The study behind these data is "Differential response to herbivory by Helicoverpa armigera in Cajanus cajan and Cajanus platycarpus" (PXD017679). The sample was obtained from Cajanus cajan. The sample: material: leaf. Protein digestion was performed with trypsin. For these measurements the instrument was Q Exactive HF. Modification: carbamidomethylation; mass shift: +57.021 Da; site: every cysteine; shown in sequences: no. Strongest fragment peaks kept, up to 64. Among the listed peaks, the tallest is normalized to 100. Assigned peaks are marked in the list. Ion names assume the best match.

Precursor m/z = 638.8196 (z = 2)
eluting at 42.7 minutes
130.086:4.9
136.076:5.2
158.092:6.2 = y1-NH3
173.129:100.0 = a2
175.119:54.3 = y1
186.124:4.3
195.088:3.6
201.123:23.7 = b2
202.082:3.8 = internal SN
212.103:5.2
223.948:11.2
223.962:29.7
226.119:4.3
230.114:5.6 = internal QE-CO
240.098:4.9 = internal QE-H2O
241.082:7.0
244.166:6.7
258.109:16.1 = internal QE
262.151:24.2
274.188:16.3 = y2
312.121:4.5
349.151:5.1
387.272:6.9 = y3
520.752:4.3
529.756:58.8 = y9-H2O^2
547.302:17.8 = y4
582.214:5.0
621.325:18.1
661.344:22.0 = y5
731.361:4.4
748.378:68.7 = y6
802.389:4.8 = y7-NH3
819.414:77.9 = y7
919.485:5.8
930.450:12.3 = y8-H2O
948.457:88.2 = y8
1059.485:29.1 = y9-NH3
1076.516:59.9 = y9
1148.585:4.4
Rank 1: SIQEASNCIVR
Certainty: 99%
Runners-up: none
PTMs: only the fixed ones
Elemental formula: C51H89N17O19S
Precursor mass error: +0.4 ppm
Intensity explained: 81%
Cleavages seen: 9 of 10
Protein match: KH domain-containing protein At4g18375 family (KK1_011057, A0A151TXU3)
Location: 158-168